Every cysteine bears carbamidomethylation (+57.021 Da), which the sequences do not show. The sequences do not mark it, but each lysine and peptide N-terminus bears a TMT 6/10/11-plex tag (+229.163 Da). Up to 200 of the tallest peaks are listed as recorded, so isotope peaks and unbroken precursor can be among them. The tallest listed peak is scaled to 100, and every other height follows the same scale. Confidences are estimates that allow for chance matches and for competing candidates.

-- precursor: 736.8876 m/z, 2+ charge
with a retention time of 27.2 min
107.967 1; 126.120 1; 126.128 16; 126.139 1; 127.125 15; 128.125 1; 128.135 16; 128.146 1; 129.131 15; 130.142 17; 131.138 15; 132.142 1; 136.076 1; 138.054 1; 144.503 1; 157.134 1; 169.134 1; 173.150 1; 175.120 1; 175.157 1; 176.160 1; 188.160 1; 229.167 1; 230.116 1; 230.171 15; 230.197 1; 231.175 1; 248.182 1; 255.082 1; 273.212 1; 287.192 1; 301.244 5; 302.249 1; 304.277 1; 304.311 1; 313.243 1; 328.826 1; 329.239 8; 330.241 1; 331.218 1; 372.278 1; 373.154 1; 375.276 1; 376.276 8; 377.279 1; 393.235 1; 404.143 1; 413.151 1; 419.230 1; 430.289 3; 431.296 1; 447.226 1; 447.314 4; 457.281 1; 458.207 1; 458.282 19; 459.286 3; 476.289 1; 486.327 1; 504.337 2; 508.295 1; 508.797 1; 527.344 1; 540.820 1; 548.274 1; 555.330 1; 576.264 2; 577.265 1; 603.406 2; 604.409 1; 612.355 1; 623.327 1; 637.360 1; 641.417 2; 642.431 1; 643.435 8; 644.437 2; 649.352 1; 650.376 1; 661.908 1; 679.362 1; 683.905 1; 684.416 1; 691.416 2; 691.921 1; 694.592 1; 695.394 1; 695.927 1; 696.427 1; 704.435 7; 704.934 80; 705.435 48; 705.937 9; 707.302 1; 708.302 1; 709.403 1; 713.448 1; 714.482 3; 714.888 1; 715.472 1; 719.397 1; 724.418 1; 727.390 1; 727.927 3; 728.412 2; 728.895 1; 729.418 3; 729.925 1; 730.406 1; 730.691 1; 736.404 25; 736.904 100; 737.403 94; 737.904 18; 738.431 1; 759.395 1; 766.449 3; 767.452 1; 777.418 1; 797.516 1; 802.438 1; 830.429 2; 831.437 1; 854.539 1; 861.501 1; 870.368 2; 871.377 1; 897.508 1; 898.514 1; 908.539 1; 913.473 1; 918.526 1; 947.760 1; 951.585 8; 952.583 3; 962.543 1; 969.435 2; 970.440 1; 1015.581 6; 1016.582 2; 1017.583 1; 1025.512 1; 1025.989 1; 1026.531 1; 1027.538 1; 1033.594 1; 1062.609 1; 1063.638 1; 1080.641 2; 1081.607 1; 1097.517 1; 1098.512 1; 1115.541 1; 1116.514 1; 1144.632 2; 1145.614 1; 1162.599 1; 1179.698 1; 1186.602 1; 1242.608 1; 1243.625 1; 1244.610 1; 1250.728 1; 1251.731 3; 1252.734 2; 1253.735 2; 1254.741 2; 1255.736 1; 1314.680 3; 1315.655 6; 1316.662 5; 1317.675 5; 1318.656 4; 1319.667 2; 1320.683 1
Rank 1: GCEMYVQK
Match confidence: probable
Modifications: only the fixed ones; Monoisotopic mass: 1471.7569 Da; Bonds covered: 7 of 7
Peaks accounted for: 126.12 reporter | 126.13 reporter | 127.13 reporter | 128.13 reporter | 128.14 reporter | 129.13 reporter | 130.14 reporter | 131.14 reporter | 132.14 reporter isotope | 136.08 Imm-Y | 230.17 whole tag | 231.18 whole tag isotope | 287.19 b1 | 376.28 y1 | 377.28 y1 isotope | 419.23 a2 | 447.23 b2 | 486.33 y2-H2O | 504.34 y2 | 548.27 a3 | 576.26 b3 | 577.27 b3 isotope | 603.41 y3 | 604.41 y3 isotope | 707.30 b4 | 708.30 b4 isotope | 870.37 b5 | 871.38 b5 isotope | 897.51 y5 | 898.51 y5 isotope | 969.44 b6 | 970.44 b6 isotope | 1026.53 y6 | 1027.54 y6 isotope | 1097.52 b7 | 1098.51 b7 isotope | 1186.60 y7
Further peaks fit a co-eluting peptide: VEPGM(ox)APVAK/2 at m/z 736.93, with 447.31 y2 | 458.28 b2 | 555.33 b3 | 612.36 b4 | 643.44 y4 | 759.40 b5 | 830.43 b6 | 861.50 y6 | 918.53 y7 | 1015.58 y8

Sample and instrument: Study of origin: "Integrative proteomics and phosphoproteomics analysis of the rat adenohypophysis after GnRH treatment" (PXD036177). The material is from Rattus norvegicus. Enzymatic digestion was performed using trypsin. MS2 spectra: HCD, acquired on Q Exactive HF.